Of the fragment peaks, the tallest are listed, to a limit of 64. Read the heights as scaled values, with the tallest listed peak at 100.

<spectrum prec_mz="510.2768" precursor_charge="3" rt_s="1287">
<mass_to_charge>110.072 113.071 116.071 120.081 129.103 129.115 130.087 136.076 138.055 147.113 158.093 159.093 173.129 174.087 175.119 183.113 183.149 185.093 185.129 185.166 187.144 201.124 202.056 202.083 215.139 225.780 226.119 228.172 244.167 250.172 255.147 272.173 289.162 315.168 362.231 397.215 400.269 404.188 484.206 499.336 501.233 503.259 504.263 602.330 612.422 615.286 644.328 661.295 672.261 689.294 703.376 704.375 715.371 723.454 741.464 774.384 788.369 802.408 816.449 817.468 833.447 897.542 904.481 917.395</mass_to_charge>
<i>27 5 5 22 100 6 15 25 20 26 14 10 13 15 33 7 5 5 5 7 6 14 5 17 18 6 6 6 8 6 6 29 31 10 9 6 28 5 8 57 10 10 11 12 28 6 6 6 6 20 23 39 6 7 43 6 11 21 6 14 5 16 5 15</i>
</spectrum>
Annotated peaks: 175.12 is y1, 272.17 is y2, 400.27 is y3, 499.34 is y4, 250.17 is y4^2+, 612.42 is y5, 741.46 is y6, 501.23 is b4, 689.29 is b6, 788.37 is b7, 158.09 is y1-NH3, 255.15 is y2-NH3, 723.45 is y6-H2O, 362.23 is y6-H2O^2+, 185.09 is b3-H2O^2+, 484.21 is b4-NH3, 672.26 is b6-NH3, 661.30 is a6, 129.12 is imm R
Assignment: KEENMGVEIVKPR (0.99)
Chemical formula: C65H113N19O21S | Intensity explained: 34% | Bond coverage: 8 of 12 | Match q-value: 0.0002 | Order not fixed by the main ion series: K1-N4, M5-G6

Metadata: The sample was digested using trypsin. Fragmentation was done with HCD.